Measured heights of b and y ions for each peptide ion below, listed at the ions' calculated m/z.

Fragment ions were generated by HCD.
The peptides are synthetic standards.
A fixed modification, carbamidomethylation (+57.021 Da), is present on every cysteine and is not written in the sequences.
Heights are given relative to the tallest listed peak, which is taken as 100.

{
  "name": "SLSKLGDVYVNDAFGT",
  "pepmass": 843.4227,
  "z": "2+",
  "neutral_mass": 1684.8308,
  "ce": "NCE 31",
  "ions": [[120.066,24,"y_1"],[177.087,31,"y_2"],[201.123,49,"b_2"],[288.155,13,"b_3"],[324.155,42,"y_3"],[395.193,7,"y_4"],[416.250,21,"b_4"],[482.261,25,"b_9 2+"],[510.219,6,"y_5"],[529.334,42,"b_5"],[531.795,10,"b_10 2+"],[586.356,25,"b_6"],[588.817,11,"b_11 2+"],[646.330,54,"b_12 2+"],[681.849,10,"b_13 2+"],[701.383,44,"b_7"],[800.451,93,"b_8"],[963.515,100,"b_9"],[1062.583,48,"b_10"],[1176.626,15,"b_11"],[1291.653,24,"b_12"],[1362.690,46,"b_13"],[1509.758,7,"b_14"]]
}

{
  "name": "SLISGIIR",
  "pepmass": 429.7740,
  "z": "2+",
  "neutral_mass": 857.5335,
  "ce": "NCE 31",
  "ions": [[175.119,8,"y_1"],[201.123,35,"b_2"],[401.287,3,"y_3"],[458.309,21,"y_4"],[545.341,100,"y_5"],[658.425,81,"y_6"]]
}

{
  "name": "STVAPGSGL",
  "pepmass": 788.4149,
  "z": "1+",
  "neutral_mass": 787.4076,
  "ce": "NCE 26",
  "ions": [[288.155,5,"b_3"],[359.193,6,"b_4"],[430.230,100,"y_5"],[501.267,18,"y_6"],[600.299,4,"b_7"],[657.320,2,"b_8"]]
}